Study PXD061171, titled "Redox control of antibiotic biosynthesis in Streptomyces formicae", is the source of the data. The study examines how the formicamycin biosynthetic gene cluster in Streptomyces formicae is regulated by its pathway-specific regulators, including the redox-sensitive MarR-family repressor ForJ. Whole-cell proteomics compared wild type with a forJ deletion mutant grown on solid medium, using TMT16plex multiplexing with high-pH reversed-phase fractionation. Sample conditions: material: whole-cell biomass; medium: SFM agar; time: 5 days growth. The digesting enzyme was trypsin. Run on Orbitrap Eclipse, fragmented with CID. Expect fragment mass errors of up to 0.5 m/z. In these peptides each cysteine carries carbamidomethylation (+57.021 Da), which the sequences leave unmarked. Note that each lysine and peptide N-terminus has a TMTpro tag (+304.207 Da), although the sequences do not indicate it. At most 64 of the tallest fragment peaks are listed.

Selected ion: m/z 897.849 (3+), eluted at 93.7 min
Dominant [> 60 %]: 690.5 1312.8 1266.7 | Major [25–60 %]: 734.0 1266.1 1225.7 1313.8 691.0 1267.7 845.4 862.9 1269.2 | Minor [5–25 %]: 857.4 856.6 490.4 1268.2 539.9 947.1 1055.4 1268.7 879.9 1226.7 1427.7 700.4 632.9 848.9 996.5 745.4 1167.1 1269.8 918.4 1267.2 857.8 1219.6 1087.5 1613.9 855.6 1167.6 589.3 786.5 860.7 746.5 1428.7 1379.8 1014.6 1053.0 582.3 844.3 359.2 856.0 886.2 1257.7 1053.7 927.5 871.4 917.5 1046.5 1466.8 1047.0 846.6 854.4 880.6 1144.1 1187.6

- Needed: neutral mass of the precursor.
  2690.525 Da, calculated as (m/z − 1.00728) × 3.

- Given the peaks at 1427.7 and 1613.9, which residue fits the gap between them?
  The difference is 186.2, which corresponds to tryptophan (W), residue mass 186.1.

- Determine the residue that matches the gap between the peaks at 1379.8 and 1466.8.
  The gap equals 87.0 and corresponds to serine (S), which has a residue mass of 87.0.

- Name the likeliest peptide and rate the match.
  KLEVWDSPNSAGVIIDALR (confidence 99%)

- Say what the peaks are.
  y3 = 359.2 | y6 = 700.4 | y8 = 856.6 | y9 = 927.5 | y10 = 1014.6 | y12 = 1225.7 | y13 = 1312.8 | y14 = 1427.7 | y15 = 1613.9 | y16(2+) = 857.4 | b3(2+) = 490.4 | b4(2+) = 539.9 | b5(2+) = 632.9 | b6 = 1379.8 | b6(2+) = 690.5 | b7 = 1466.8 | b7(2+) = 734.0 | b11(2+) = 918.4 | b12(2+) = 947.1 | b13(2+) = 996.5 | b14(2+) = 1053.0 | b16(2+) = 1167.1 | y12+i = 1226.7 | y13+i = 1313.8 | y14+i = 1428.7